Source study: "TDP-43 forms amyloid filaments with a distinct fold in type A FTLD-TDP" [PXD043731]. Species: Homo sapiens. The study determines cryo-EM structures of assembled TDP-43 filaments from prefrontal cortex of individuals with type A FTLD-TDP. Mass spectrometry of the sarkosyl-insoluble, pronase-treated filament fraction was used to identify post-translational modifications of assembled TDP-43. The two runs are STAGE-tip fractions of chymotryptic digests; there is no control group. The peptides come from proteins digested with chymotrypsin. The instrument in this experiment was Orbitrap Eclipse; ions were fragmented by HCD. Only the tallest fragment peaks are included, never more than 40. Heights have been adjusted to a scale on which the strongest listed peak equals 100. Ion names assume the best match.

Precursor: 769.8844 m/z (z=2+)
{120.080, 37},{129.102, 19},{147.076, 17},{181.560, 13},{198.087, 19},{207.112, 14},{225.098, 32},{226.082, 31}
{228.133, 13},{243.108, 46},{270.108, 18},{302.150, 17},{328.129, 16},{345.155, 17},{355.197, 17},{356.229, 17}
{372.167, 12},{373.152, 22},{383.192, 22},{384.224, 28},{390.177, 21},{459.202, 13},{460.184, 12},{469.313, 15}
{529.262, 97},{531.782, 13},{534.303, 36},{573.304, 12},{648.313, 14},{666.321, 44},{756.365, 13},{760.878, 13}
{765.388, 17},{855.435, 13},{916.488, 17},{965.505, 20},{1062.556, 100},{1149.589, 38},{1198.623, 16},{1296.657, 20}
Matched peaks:
m/z 147.076: y1
m/z 529.262: y5
m/z 666.321: y6
m/z 765.388: y7
m/z 965.505: y9
m/z 1062.556: y10
m/z 531.782: y10++
m/z 1149.589: y11
m/z 1296.657: y12
m/z 243.108: b2
m/z 390.177: b3
m/z 648.313: y6-H2O
m/z 225.098: b2-H2O
m/z 226.082: b2-NH3
m/z 372.167: b3-H2O
m/z 373.152: b3-NH3
m/z 459.202: b4-H2O
m/z 460.184: b4-NH3
m/z 756.365: b7-H2O
m/z 855.435: b8-H2O
m/z 760.878: prec-H2O++
m/z 270.108: internal PGD
m/z 383.192: internal PGDL
m/z 534.303: internal PTVVH
m/z 120.080: Imm-F
Likeliest peptide: QNFSPTVVHPGDLQ, 99%
Modified residues: none | Calculated monoisotopic mass: 1537.7525 Da | Mass error: +1.1 ppm | Explained intensity: 74% | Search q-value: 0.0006 | From protein: AP-2 complex subunit alpha-1 (AP2A1, O95782) | Protein's organism: Homo sapiens | Cleavage: one end was not made by the enzyme